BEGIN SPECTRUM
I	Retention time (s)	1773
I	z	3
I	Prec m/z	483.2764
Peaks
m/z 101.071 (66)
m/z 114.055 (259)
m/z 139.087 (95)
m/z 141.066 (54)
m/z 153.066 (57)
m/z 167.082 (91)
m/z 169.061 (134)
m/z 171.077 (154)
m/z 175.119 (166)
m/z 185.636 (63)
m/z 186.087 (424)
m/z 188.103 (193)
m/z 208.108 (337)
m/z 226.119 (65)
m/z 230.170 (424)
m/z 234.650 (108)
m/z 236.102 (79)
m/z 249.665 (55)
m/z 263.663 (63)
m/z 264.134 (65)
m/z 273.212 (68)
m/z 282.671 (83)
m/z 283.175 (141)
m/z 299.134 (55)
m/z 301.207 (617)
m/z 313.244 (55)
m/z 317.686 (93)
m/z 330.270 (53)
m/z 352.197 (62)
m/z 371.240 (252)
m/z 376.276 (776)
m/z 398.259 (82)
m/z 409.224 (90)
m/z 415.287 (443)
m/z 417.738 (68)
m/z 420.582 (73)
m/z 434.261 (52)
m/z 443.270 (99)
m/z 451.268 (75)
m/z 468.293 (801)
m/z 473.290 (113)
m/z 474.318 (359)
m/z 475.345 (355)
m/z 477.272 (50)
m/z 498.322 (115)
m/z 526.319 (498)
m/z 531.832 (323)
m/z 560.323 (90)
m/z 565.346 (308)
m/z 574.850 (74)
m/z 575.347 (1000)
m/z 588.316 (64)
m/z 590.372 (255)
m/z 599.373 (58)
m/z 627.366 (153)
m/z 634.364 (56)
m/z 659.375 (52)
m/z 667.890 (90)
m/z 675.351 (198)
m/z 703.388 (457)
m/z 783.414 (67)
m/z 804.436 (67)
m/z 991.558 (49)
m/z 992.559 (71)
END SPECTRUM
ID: [+42.0106]-AGQSDK[+229.1629]DVK[+229.1629]
Estimated confidence: 99%
Modified residues: acetylation on the N-terminus, a TMT 6/10/11-plex tag on K6 and a TMT 6/10/11-plex tag on K9; Formula: C56[13C]8H108N14[15N]2O21; Theoretical neutral mass: 1446.8084 Da; Protein match: Cytochrome b5 (Cyb5a, P56395); Species: Mus musculus; Precursor neutral mass: 1446.807 Da
Fragment ions: 376.276: y(1), 475.345: y(2), 590.372: y(3), 474.318: y(4)^2+, 531.832: y(5)^2+, 575.347: y(6)^2+, 667.890: y(8)^2+, 114.055: b(1), 171.077: b(2), 299.134: b(3), 659.375: y(8)-NH3^2+, 153.066: b(2)-H2O, 477.272: p-H2O^3+, 560.323: internal-SDK[+229.1629], 588.316: internal-DK[+229.1629]D, 675.351: internal-SDK[+229.1629]D, 101.071: imm(Q), 230.170: cleaved tag

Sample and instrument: Sample origin: Mus musculus. Conditions of this sample: material: liver; extract: phosphopeptides (IMAC enrichment). The digestion used trypsin. Instrument = Q Exactive Plus; fragmentation = HCD.